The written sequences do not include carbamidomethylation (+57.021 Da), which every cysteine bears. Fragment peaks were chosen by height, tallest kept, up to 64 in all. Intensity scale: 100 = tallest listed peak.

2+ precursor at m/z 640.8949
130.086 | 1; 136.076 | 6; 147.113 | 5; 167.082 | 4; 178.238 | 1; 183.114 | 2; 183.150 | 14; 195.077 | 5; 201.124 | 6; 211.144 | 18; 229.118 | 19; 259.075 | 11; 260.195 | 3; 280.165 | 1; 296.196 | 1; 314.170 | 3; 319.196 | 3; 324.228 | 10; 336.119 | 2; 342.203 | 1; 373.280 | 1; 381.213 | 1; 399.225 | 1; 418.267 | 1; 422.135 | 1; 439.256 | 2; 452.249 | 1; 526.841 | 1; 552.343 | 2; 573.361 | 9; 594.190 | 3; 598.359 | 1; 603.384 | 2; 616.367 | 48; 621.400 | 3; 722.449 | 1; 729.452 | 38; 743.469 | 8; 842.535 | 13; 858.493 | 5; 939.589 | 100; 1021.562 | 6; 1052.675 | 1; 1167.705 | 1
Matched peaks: y1 at 147.113 | y3 at 319.196 | y4 at 418.267 | y6 at 616.367 | y7 at 729.452 | y8 at 842.535 | y9 at 939.589 | y10 at 1052.675 | y10²⁺ at 526.841 | y11 at 1167.705 | b2 at 229.118 | b3 at 342.203 | b4 at 439.256 | b5 at 552.343 | y1-NH3 at 130.086 | y6-H2O at 598.359 | a2 at 201.124 | IP-CO internal at 183.150 | IP internal at 211.144 | IPI internal at 324.228 | PTVT internal at 399.225 | PILPTV internal at 621.400
Likeliest peptide: IDIPILPTVTAK (very strong, 99%)
Formula: C60H105N13O17 | Calculated monoisotopic mass: 1279.7751 Da | Precursor error: +0.1 ppm | Matched intensity: 79% | Backbone bonds with an ion: 9 of 11 | Precursor neutral mass: 1279.775 Da | Residues whose order the peaks leave open: P7-T8, T10-A11

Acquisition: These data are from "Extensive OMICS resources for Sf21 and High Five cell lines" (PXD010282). The study covers Spodoptera frugiperda and Trichoplusia ni. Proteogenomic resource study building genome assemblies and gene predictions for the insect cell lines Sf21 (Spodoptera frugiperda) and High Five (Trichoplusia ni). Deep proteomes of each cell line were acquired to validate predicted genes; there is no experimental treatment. Sample details: strain: High Five; material: cells; extract: tryptic peptides, high pH reversed-phase prefractionated; method: MaxQuant Andromeda peak list, HCD FTMS. The proteins underwent trypsin digestion. Processing: isotope clusters collapsed and converted to charge 1; other peaks left as measured.